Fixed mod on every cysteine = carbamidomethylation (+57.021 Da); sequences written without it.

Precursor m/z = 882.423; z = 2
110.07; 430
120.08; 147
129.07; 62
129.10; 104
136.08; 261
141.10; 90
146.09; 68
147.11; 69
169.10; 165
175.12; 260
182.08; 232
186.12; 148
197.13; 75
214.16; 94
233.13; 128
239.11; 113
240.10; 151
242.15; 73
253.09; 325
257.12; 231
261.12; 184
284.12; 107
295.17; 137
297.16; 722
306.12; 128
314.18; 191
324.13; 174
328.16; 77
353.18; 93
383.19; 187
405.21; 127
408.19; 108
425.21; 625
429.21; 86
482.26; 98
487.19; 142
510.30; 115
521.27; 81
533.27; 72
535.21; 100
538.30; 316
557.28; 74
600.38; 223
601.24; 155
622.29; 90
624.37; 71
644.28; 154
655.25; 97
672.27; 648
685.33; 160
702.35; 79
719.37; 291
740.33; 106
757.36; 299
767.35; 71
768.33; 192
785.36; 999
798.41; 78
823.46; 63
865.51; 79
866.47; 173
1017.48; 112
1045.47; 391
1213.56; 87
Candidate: HDAYNALPYPAQQLY
Chance of being right: 99%
Mods: none
Calculated monoisotopic mass: 1762.8315 Da
Share of listed intensity explained: 73%
Neutral mass: 1762.831 Da
Order taken from the database: H1-D2, P8-Y9, P10-A11
Marked peaks: y1+ 182.08, y2+ 295.17, y6+ 719.37, b2+ 253.09, b3+ 324.13, b4+ 487.19, b5+ 601.24, b6+ 672.27, b7+ 785.36, b9+ 1045.47, b11+ 1213.56, y3-H2O+ 405.21, y4-H2O+ 533.27, y6-NH3+ 702.35, b3-H2O+ 306.12, b6-NH3+ 655.25, b7-H2O+ 767.35, b7-NH3+ 768.33, a6+ 644.28, a7+ 757.36, a9+ 1017.48, int. PA-CO 141.10, int. PA 169.10, int. QL-CO 214.16, int. PY-CO 233.13, int. QL 242.15, int. QQ 257.12, int. PY 261.12, int. PAQ 297.16, int. AQQ 328.16, int. PAQQ 425.21, int. PYPA 429.21, int. PAQQL 538.30, int. PYPAQ 557.28, int. PYPAQQ 685.33, Imm-H 110.07, Imm-Y 136.08

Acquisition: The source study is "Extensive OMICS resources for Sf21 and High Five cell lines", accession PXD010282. The study's record names Spodoptera frugiperda and Trichoplusia ni. Sample details: strain: Sf21; material: cells; extract: tryptic peptides, high pH reversed-phase prefractionated; method: MaxQuant Andromeda peak list, HCD FTMS. The protease used was trypsin. Fragments with a clear isotope pattern were recalculated as singly charged ions.